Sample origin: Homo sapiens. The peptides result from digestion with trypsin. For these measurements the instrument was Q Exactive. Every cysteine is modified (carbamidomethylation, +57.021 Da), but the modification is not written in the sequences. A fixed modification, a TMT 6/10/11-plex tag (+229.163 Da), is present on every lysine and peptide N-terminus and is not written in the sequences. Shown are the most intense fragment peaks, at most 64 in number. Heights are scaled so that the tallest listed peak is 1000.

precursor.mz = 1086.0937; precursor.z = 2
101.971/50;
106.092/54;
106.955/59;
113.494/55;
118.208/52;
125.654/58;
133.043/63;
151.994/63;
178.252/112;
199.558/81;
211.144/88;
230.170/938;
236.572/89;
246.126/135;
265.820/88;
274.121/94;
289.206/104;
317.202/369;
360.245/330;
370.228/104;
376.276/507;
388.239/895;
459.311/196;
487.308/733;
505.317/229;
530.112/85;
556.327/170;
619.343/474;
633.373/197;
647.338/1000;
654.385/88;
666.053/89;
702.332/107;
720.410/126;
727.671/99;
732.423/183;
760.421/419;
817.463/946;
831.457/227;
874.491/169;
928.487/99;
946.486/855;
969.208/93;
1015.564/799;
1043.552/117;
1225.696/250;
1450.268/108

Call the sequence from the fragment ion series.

The precursor ion at m/z 1086.0937 carries charge 2+, so its neutral mass is 2170.173 Da.

y ions in order from the C-terminus, measured from water plus a proton (19.018):
y1 376.276: +357.258 = K(+229.16)
y2 505.317: +129.041 = E
y3 633.373: +128.056 = Q
y4 720.410: +87.037 = S
y5 817.463: +97.053 = P
y7 1015.564: +198.101 = a gap (could be P + T, in either order)
y9 1225.696: +210.132 = a gap (could be L/I + P, in either order)
From the last y ion to the intact peptide (MH+): 945.48 = an open gap

Reading from the N-terminal end, the b series starts at a proton (1.007):
b1 317.202: +316.195 = S with the terminal +229.16
b2 388.239: +71.037 = A
b3 487.308: +99.069 = V
b4 647.338: +160.030 = C(+57.02)
b5 760.421: +113.083 = L/I
b6 831.457: +71.036 = A
b7 946.486: +115.029 = D

What the steps support is SAVCLAD[210.132][198.101]PSQEK; they leave the rest open. Mass does not tell L from I, so L stands for either.

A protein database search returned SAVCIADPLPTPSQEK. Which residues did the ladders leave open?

PL weighs 210.137, for the gap of 210.132.
PT weighs 198.100, for the gap of 198.101.
Its calculated mass is 2170.171 Da, and the precursor gives 2170.173.

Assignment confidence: very strong, 99%
Annotated peaks: 133.043 (Imm-C(cam)), 211.144 (int. PL), 230.170 (intact tag), 246.126 (int. CI-CO), 274.121 (int. CI), 289.206 (a1), 317.202 (b1), 360.245 (a2), 370.228 (b2-H2O), 376.276 (y1), 388.239 (b2), 459.311 (a3), 487.308 (b3), 505.317 (y2), 619.343 (a4), 633.373 (y3), 647.338 (b4), 720.410 (y4), 732.423 (a5), 760.421 (b5), 817.463 (y5), 831.457 (b6), 946.486 (b7), 1015.564 (y7), 1225.696 (y9)